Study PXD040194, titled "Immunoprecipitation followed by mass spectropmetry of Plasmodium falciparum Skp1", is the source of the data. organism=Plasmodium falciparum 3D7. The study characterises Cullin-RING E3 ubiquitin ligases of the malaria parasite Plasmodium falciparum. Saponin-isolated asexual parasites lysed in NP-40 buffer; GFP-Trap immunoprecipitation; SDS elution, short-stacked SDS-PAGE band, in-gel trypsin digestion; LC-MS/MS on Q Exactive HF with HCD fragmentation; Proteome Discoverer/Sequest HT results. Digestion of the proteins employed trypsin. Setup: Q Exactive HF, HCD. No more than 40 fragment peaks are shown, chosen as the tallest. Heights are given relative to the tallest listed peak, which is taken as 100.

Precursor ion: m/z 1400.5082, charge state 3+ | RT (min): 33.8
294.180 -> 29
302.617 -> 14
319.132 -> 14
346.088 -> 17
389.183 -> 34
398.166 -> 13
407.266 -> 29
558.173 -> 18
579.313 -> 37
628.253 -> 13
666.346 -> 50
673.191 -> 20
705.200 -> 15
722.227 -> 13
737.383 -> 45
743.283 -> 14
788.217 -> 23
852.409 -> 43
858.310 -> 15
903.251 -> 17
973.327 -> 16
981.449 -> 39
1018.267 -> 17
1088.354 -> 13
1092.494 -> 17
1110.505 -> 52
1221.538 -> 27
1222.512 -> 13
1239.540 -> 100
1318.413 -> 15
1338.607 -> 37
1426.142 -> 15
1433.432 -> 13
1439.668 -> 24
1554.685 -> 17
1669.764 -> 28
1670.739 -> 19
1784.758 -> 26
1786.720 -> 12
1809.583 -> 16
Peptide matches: {"DDGKPDDDDDDDDNFDDDDNFDDDTVEEEDASGDLFK": "99%"}
Mods: none | Monoisotopic mass: 4198.4963 Da | Protein: Exported protein 2 (PF3D7_1471100, Q8IKC8) | Position in protein: 242-278 | Protein's organism: Plasmodium falciparum | Stretches of unproven order: D1-D6, N14-D16, D17-F21, G33-D34, F36-K37
What each peak is:
294.180	y2
346.088	internal DDD
398.166	b4-18
407.266	y3
579.313	y5
628.253	b6
666.346	y6
673.191	internal PDDDDD
737.383	y7
743.283	b7
852.409	y8
858.310	b8
973.327	b9
981.449	y9
1088.354	b10
1092.494	y10-18
1110.505	y10
1221.538	y11-18
1222.512	y11-17
1239.540	y11
1318.413	b12
1338.607	y12
1433.432	b13
1439.668	y13
1554.685	y14
1784.758	y16
1809.583	b16